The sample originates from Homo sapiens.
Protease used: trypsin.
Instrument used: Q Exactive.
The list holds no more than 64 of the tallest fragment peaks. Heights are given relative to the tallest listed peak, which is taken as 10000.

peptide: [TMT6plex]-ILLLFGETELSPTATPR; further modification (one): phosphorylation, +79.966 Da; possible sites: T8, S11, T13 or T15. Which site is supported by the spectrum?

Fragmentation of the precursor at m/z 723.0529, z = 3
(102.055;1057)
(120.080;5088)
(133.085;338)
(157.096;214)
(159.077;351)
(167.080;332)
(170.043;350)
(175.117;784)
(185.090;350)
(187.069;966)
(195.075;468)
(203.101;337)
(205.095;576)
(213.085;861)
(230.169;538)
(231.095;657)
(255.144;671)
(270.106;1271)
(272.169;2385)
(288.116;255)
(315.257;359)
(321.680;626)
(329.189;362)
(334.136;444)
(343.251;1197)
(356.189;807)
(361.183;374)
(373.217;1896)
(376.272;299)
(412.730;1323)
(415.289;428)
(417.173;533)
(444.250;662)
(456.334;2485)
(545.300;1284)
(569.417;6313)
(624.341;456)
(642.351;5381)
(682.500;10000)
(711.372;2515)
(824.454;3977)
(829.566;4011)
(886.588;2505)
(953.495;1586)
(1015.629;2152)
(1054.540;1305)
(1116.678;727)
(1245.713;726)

S11 carries the modification: [TMT6plex]-ILLLFGETELS[Phospho]PTATPR. The ions y(6)++ at 321.680, y(5) at 545.300 and y(6) at 642.351 fit S11 and not T13. Looking at b(8) at 1116.678 and b(9) at 1245.713, the match is with S11, not with T8. Judged by y(3) at 373.217, y(5) at 545.300 and y(6) at 642.351, the fit is to S11 and not to T15.

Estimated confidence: 99%
Interpreted peaks:
| m/z | ion |
|---|---|
| 175.117 | y(1) |
| 272.169 | y(2) |
| 373.217 | y(3) |
| 444.250 | y(4) |
| 545.300 | y(5) |
| 642.351 | y(6) |
| 321.680 | y(6)++ |
| 343.251 | b(1) |
| 456.334 | b(2) |
| 569.417 | b(3) |
| 682.500 | b(4) |
| 829.566 | b(5) |
| 886.588 | b(6) |
| 1015.629 | b(7) |
| 1116.678 | b(8) |
| 1245.713 | b(9) |
| 255.144 | y(2)-NH3 |
| 356.189 | y(3)-NH3 |
| 624.341 | y(6)-H2O |
| 711.372 | y(7)-H3PO4 |
| 824.454 | y(8)-H3PO4 |
| 412.730 | y(8)-H3PO4++ |
| 953.495 | y(9)-H3PO4 |
| 1054.540 | y(10)-H3PO4 |
| 315.257 | a(1) |
| 187.069 | int GE |
| 203.101 | int ET-CO |
| 205.095 | int FG |
| 213.085 | int ET-H2O |
| 231.095 | int ET |
| 270.106 | int GET-H2O |
| 288.116 | int GET |
| 334.136 | int FGE |
| 102.055 | immonium E |
| 120.080 | immonium F |
| 230.169 | tag ion |